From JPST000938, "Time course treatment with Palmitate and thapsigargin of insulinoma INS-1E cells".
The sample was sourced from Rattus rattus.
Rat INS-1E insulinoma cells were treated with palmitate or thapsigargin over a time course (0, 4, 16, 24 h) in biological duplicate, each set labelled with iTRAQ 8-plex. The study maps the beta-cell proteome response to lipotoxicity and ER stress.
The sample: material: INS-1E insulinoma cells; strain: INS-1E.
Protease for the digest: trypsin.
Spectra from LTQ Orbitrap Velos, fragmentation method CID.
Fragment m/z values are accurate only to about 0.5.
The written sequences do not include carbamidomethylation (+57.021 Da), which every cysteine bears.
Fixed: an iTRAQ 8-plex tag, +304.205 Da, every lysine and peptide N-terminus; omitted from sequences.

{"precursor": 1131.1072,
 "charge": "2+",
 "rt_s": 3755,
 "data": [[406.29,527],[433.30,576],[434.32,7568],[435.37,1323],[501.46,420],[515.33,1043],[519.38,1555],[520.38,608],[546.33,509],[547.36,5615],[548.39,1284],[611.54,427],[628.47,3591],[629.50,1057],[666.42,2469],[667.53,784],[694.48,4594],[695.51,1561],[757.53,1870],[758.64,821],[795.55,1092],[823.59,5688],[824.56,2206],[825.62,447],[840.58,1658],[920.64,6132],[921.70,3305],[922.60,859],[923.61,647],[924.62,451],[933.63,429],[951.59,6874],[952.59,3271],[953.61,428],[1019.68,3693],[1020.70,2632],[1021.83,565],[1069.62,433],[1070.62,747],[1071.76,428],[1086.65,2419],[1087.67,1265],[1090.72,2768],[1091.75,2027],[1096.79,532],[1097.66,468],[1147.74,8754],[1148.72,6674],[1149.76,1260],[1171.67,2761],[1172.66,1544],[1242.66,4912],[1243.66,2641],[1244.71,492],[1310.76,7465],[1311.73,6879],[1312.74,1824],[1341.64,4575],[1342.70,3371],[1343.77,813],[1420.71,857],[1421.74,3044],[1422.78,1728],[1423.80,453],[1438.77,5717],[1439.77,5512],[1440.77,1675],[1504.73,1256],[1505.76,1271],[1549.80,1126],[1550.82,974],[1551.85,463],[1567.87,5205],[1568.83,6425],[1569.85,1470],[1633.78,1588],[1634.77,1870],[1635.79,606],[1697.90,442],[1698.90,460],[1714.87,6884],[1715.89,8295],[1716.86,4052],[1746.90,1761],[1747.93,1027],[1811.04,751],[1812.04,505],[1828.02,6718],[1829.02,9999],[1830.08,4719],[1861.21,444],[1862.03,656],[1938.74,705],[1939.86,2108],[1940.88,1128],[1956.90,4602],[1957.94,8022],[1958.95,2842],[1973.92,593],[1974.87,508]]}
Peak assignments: y4 (515.33), y5 (628.47), y6 (757.53), y7 (920.64), y8 (1019.68), y9 (1090.72), y10 (1147.74), y11 (1310.76), y12 (1438.77), y13 (1567.87), y14 (1714.87), y15 (1828.02), b1 (434.32), b2 (547.36), b3 (694.48), b4 (823.59), b5 (951.59), b7 (1171.67), b8 (1242.66), b9 (1341.64), b10 (1504.73), b11 (1633.78), b12 (1746.90), b14 (1973.92), y5-NH3 (611.54), y8-H2O²⁺ (501.46), y13-H2O (1549.80), y14-NH3 (1697.90), y15-NH3 (1811.04), b5-H2O (933.63), a1 (406.29), a2 (519.38), a3 (666.42), a4 (795.55), a6 (1086.65), b1 13C (435.37), b2 13C (548.39), y5 13C (629.50), b3 13C (695.51), y6 13C (758.64), b4 13C (824.56), y7 13C (921.70), b5 13C (952.59), y8 13C (1020.70), y9 13C (1091.75), y10 13C (1148.72), b7 13C (1172.66), b8 13C (1243.66), y11 13C (1311.73), b9 13C (1342.70), y12 13C (1439.77), b10 13C (1505.76), b11 13C (1634.77), y14-NH3 13C (1698.90), y14 13C (1715.89), b12 13C (1747.93), y15-NH3 13C (1812.04), b14 13C (1974.87)
Proposed peptide: ELFEQYGAVYEINILR [99%]
Chemical formula: C98[13C]7H161N24[15N]O30 | Precursor error: -2.1 ppm | Observed mass: 2260.200 Da